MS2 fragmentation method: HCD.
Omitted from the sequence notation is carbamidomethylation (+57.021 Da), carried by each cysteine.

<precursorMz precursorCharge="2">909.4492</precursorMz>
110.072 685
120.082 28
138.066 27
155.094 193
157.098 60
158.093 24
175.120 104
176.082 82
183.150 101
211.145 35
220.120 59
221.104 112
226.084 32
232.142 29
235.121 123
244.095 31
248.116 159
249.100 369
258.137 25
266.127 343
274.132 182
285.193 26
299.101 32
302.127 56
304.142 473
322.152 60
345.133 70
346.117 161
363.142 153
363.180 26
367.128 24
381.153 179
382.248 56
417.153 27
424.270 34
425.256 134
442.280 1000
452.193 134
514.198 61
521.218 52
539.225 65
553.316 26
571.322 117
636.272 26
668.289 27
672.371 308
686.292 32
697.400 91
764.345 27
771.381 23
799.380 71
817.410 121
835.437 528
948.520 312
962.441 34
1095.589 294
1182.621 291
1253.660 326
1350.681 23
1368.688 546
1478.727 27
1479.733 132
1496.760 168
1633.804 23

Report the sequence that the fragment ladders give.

The precursor at m/z 909.4492, charge 2+, has a neutral mass of 1816.884 Da.

y series (read from the C-terminus; start 19.018, water plus a proton):
y1 175.120: +156.102 = R
y2 232.142: +57.022 = G
y4 442.280: +210.138 = a gap that may be L/I + P (this step gives no order)
y5 571.322: +129.042 = E
y6 672.371: +101.049 = T
y7 835.437: +163.066 = Y
y8 948.520: +113.083 = L/I
y9 1095.589: +147.069 = F
y10 1182.621: +87.032 = S
y11 1253.660: +71.039 = A
y12 1368.688: +115.028 = D
y13 1496.760: +128.072 = Q
y14 1633.804: +137.044 = H
How far from the last y ion to MH+? 184.09 = a gap that may be P + S (this step gives no order)

Starting from a proton (1.007), the b series reads from the N-terminus:
b? 322.152: +321.145 = unidentified residues
b? 636.272: +314.120 = a gap that may be Q + W (this step gives no order)

These steps get as far as [184.09]HQDASFLYTE[210.138]GR, leaving the gaps open. Each L may be isoleucine.

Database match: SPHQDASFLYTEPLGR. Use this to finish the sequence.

SP weighs 184.085, for the gap of 184.09.
PL weighs 210.137, for the gap of 210.138.
Whole peptide: calculated 1816.874 Da, measured 1816.884.

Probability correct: 99%
Ions assigned:
- 110.072: imm(H)
- 120.082: imm(F)
- 157.098: a(2)
- 158.093: y(1)-NH3
- 175.120: y(1)
- 183.150: int PL-CO
- 211.145: int PL
- 232.142: y(2)
- 235.121: int PH
- 244.095: int QD
- 266.127: int HQ
- 304.142: b(3)-H2O
- 322.152: b(3)
- 363.180: int PHQ
- 381.153: int HQD
- 424.270: y(4)-H2O
- 425.256: y(4)-NH3
- 442.280: y(4)
- 452.193: int HQDA
- 553.316: y(5)-H2O
- 571.322: y(5)
- 636.272: b(6)
- 672.371: y(6)
- 817.410: y(14)++
- 835.437: y(7)
- 948.520: y(8)
- 1095.589: y(9)
- 1182.621: y(10)
- 1253.660: y(11)
- 1350.681: y(12)-H2O
- 1368.688: y(12)
- 1478.727: y(13)-H2O
- 1479.733: y(13)-NH3
- 1496.760: y(13)
- 1633.804: y(14)